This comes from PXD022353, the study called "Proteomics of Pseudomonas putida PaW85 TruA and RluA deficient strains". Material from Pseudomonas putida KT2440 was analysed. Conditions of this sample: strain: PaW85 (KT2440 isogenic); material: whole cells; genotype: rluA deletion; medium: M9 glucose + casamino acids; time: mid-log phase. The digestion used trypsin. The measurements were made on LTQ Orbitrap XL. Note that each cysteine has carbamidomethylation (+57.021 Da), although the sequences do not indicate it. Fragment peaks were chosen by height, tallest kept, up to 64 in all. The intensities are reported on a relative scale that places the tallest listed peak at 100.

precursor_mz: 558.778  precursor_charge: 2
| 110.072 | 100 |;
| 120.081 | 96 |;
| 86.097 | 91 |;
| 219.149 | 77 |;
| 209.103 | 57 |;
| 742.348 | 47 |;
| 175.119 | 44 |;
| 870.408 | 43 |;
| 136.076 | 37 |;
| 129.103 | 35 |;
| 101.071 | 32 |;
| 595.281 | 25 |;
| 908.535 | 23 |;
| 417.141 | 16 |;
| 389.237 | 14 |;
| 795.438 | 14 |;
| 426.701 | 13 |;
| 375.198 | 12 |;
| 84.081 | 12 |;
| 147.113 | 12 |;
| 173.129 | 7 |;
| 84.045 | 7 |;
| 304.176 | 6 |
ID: FVQFGYAER (prob. 0.99)
Modifications: none
Calculated monoisotopic mass: 1115.5400 Da
Cleavages seen: 5 of 8
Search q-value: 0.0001
Species: Pseudomonas putida
Peak identities: 175.119 = y(1); 595.281 = y(5); 870.408 = y(7); 375.198 = b(3); 742.348 = b(6); 426.701 = y(7)-H2O++; 219.149 = a(2); 84.045 = E-H2O immonium; 101.071 = Q immonium; 120.081 = F immonium; 136.076 = Y immonium